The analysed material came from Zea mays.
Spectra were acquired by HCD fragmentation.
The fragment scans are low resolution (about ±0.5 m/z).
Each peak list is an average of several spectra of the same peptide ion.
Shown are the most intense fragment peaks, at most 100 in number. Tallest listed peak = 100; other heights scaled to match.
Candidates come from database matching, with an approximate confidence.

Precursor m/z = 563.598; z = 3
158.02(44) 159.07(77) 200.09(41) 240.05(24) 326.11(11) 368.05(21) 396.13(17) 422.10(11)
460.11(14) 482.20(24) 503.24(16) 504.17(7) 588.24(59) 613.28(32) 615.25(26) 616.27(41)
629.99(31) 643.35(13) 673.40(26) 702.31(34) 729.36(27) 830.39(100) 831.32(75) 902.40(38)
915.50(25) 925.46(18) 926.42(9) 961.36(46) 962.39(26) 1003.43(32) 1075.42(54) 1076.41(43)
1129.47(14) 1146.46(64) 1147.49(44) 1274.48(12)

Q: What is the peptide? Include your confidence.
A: SANAAQANMELEFHR 0.99

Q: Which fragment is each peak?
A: y_1-NH3 158.02; b_2 159.07; b_4-H2O 326.11; y_4 588.24; b_12 2+ 616.27; y_11 2+ 673.40; y_6 830.39; y_7 961.36; y_7 M+1 962.39; y_8 1075.42; y_8 M+1 1076.41; y_9-NH3 1129.47; y_9 1146.46; y_9 M+1 1147.49; y_10 1274.48